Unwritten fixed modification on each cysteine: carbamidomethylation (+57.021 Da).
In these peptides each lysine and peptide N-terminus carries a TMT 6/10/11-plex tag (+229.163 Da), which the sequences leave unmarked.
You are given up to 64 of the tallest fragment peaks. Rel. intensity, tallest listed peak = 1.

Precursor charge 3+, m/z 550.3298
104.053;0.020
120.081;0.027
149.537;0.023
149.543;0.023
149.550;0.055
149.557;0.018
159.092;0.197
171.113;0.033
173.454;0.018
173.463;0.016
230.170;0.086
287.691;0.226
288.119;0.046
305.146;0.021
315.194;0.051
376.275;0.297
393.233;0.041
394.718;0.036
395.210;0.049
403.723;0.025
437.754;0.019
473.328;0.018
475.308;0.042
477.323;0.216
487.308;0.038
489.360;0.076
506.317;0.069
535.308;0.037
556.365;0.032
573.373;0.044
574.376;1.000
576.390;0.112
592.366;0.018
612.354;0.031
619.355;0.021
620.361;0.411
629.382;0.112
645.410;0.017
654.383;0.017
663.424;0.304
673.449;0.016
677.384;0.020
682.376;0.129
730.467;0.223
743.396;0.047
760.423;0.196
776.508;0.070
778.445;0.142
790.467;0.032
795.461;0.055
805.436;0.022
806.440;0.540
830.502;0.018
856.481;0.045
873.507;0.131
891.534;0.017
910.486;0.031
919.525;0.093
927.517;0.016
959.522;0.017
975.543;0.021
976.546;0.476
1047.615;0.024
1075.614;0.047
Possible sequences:
* YLNWIGVPTK [99%]
Mods: only the fixed ones; Molecular formula: C74[13C]8H127N15[15N]2O18; Calculated monoisotopic mass: 1647.9754 Da; Precursor error: -4.7 ppm; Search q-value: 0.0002; Precursor neutral mass: 1647.968 Da; Order not fixed by the main ion series: none
Peak labels:
104.053;0.020 [unassigned]
120.081;0.027 [unassigned]
149.537;0.023 [unassigned]
149.543;0.023 [unassigned]
149.550;0.055 [unassigned]
149.557;0.018 [unassigned]
159.092;0.197 [imm(W)]
171.113;0.033 [internal IG]
173.454;0.018 [unassigned]
173.463;0.016 [unassigned]
230.170;0.086 [whole tag]
287.691;0.226 [y3^2+]
288.119;0.046 [unassigned]
305.146;0.021 [unassigned]
315.194;0.051 [unassigned]
376.275;0.297 [y1]
393.233;0.041 [b1]
394.718;0.036 [unassigned]
395.210;0.049 [unassigned]
403.723;0.025 [unassigned]
437.754;0.019 [unassigned]
473.328;0.018 [unassigned]
475.308;0.042 [unassigned]
477.323;0.216 [y2]
487.308;0.038 [unassigned]
489.360;0.076 [unassigned]
506.317;0.069 [b2]
535.308;0.037 [unassigned]
556.365;0.032 [y3-H2O]
573.373;0.044 [unassigned]
574.376;1.000 [y3]
576.390;0.112 [unassigned]
592.366;0.018 [a3]
612.354;0.031 [unassigned]
619.355;0.021 [unassigned]
620.361;0.411 [b3]
629.382;0.112 [unassigned]
645.410;0.017 [unassigned]
654.383;0.017 [unassigned]
663.424;0.304 [unassigned]
673.449;0.016 [y4]
677.384;0.020 [unassigned]
682.376;0.129 [unassigned]
730.467;0.223 [y5]
743.396;0.047 [unassigned]
760.423;0.196 [unassigned]
776.508;0.070 [unassigned]
778.445;0.142 [a4]
790.467;0.032 [unassigned]
795.461;0.055 [unassigned]
805.436;0.022 [unassigned]
806.440;0.540 [b4]
830.502;0.018 [unassigned]
856.481;0.045 [unassigned]
873.507;0.131 [unassigned]
891.534;0.017 [a5]
910.486;0.031 [unassigned]
919.525;0.093 [b5]
927.517;0.016 [unassigned]
959.522;0.017 [b6-NH3]
975.543;0.021 [unassigned]
976.546;0.476 [b6]
1047.615;0.024 [a7]
1075.614;0.047 [b7]

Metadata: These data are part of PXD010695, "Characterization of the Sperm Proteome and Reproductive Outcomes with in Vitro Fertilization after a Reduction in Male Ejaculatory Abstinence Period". Origin (species): Homo sapiens. Conditions of this sample: material: sperm from semen; clinical group: normal. The peptides come from proteins digested with trypsin. Tandem mass spectra were obtained on Orbitrap Fusion by means of HCD fragmentation.